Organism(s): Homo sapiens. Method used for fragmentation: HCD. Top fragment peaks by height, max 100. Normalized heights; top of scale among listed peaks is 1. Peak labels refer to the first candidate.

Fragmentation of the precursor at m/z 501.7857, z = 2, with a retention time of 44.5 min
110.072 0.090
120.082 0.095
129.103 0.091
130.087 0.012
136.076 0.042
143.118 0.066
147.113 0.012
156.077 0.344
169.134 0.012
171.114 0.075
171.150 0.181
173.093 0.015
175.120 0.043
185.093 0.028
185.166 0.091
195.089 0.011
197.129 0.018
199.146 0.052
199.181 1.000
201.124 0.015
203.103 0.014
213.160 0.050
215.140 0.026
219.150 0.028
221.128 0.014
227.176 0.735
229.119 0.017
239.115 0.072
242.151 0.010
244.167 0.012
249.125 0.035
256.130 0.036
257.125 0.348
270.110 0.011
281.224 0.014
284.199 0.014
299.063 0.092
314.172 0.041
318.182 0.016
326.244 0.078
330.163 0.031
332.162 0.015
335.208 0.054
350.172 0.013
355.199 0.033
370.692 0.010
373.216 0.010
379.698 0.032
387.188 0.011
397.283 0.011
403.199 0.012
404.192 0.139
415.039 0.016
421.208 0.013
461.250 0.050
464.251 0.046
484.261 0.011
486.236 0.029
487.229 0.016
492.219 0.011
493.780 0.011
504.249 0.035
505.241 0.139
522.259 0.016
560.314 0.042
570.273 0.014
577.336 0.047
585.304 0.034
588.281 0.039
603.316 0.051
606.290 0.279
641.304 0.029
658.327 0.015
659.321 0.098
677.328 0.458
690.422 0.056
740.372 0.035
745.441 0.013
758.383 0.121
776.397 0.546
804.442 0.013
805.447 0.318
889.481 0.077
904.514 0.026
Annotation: 156.077 y1, 257.125 y2, 404.192 y3, 505.241 y4, 606.290 y5, 677.328 y6, 776.397 y7, 889.481 y8, 227.176 b2, 326.244 b3, 397.283 b4, 239.115 y2-H2O, 487.229 y4-H2O, 588.281 y5-H2O, 659.321 y6-H2O, 330.163 y6-H2O++, 758.383 y7-H2O, 379.698 y7-H2O++, 199.181 a2, 143.118 int(VA-CO), 171.114 int(VA), 173.093 int(AT), 185.093 int(TT-H2O), 185.166 int(LV-CO), 203.103 int(TT), 213.160 int(LV), 221.128 int(TF-CO), 249.125 int(TF), 284.199 int(LVA), 332.162 int(TTF-H2O), 350.172 int(TTF), 421.208 int(ATTF), 110.072 Imm-H, 120.082 Imm-F
Best hit: LLVATTFTH
Conf.: near certain
Also possible: none in contention
PTMs: none | Error: +2.3 ppm | Protein match: Isoleucine--tRNA ligase, cytoplasmic (IARS1, P41252) | Organism: Homo sapiens | Neutral mass: 1001.557 Da | Residues whose order the peaks leave open: none